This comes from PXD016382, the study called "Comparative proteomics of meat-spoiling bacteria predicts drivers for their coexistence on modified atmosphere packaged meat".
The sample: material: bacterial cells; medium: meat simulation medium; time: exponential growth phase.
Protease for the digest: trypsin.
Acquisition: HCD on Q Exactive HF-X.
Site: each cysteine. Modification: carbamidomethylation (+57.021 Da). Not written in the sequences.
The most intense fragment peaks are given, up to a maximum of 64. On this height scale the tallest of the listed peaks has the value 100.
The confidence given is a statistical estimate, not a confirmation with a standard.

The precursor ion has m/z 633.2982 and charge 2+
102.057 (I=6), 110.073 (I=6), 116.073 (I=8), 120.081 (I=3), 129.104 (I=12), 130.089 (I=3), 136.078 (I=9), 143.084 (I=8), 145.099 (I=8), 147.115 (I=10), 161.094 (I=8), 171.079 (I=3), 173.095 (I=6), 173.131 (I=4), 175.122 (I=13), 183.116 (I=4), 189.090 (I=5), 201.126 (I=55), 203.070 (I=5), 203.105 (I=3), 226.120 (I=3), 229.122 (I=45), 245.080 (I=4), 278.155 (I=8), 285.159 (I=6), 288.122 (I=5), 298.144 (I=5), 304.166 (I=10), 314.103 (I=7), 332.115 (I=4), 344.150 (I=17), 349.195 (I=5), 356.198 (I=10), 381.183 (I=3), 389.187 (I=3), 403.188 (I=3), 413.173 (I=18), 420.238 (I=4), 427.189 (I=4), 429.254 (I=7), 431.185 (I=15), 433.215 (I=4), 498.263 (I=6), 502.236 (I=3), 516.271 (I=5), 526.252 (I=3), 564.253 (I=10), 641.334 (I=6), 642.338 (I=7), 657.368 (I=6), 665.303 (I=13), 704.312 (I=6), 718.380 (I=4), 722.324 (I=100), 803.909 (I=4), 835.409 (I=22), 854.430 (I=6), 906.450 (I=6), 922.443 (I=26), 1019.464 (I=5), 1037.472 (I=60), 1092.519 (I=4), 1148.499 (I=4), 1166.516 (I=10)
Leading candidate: VEDSIGTMEER (almost certain)
Molecular formula: C50H84N14O22S; Monoisotopic mass: 1264.5605 Da; Precursor error: +16.8 ppm; Matched intensity: 68%; Bonds covered: 10 of 10; Protein: DUF1269 domain-containing protein (BTBSAS_230019, A0A1D2KAT2); Residues: 179-189; Species: Brochothrix thermosphacta; Observed mass: 1264.582 Da
Annotated peaks:
m/z 175.122: y1
m/z 304.166: y2
m/z 433.215: y3
m/z 564.253: y4
m/z 665.303: y5
m/z 722.324: y6
m/z 835.409: y7
m/z 922.443: y8
m/z 1037.472: y9
m/z 1166.516: y10
m/z 229.122: b2
m/z 344.150: b3
m/z 431.185: b4
m/z 704.312: y6-H2O
m/z 1019.464: y9-H2O
m/z 1148.499: y10-H2O
m/z 413.173: b4-H2O
m/z 201.126: a2
m/z 403.188: a4
m/z 203.070: int(DS)
m/z 245.080: int(ED)
m/z 314.103: int(EDS-H2O)
m/z 332.115: int(EDS)
m/z 102.057: imm(E)